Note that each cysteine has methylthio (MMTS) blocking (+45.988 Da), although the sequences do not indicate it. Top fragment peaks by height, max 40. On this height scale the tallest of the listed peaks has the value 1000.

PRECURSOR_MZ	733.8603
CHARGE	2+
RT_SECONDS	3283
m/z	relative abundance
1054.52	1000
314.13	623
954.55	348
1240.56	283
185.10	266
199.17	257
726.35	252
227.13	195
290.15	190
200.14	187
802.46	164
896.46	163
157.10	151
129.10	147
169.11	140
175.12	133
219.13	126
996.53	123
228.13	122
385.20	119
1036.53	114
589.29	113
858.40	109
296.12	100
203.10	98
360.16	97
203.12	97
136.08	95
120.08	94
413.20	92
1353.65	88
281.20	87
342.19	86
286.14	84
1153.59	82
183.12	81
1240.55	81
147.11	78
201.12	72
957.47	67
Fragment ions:
ion	m/z
y1+	147.11
y7+	858.40
y9+	1054.52
y10+	1153.59
b3+	314.13
b9+	957.47
y6-H2O+	726.35
b3-H2O+	296.12
a2+	157.10
a3+	286.14
Imm-F	120.08
Best match: SPEVPVNFSEFSK (confidence 90%)
Molecular formula: C67H99N15O22
Precursor error: -2.0 ppm
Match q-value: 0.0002

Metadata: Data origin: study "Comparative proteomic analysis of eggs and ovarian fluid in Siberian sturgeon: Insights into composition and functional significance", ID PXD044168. In terms of species, the sample is from Acipenser baerii. Proteins were cut into peptides with trypsin. The experiment used Orbitrap Exploris 480 as its mass spectrometer.